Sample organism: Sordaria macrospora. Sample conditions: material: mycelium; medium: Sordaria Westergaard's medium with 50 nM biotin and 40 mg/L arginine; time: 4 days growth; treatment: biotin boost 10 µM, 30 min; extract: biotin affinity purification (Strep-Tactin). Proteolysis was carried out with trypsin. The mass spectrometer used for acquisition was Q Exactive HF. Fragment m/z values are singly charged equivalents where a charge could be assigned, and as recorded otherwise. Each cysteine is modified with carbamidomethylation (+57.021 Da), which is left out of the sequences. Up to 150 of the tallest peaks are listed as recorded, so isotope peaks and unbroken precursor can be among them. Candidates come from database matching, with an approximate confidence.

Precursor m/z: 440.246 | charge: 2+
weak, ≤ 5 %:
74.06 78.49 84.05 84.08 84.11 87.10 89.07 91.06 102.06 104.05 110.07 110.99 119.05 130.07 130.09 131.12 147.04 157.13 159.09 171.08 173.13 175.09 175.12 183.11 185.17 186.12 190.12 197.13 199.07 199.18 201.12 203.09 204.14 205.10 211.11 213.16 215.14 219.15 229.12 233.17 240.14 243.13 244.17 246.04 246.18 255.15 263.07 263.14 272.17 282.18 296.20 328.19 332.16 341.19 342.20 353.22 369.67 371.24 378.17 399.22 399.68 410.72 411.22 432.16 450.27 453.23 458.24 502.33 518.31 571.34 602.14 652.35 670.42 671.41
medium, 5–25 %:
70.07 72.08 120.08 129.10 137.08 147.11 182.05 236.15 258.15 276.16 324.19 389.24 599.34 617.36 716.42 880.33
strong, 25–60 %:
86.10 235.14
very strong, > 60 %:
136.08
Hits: {"YVS(fo)ILEK": "90%"}
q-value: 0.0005
Taxon: Sordaria macrospora
Measured neutral mass: 878.477 Da
Annotation: 136.08: immonium Y, 235.14: a2, 86.10: immonium L/I, 617.36: y5, 72.08: immonium V, 599.34: y5-H2O, 147.11: y1, 276.16: y2, 258.15: y2-H2O, 389.24: y3, 716.42: y6, 324.19: int(S(fo)IL-H2O), 129.10: y1-H2O, 137.08: immonium Y+i, 236.15: a2+i, 263.14: b2, 84.08: immonium K-NH3, 243.13: int(LE), 130.09: y1-NH3, 229.12: int(S(fo)I), 342.20: int(S(fo)IL), 201.12: int(S(fo)I-CO), 211.11: int(S(fo)I-H2O), 328.19: int(VS(fo)I), 502.33: y4, 215.14: int(LE-CO), 84.05: immonium E-H2O, 102.06: immonium E, 87.10: immonium L/I+i, 378.17: b3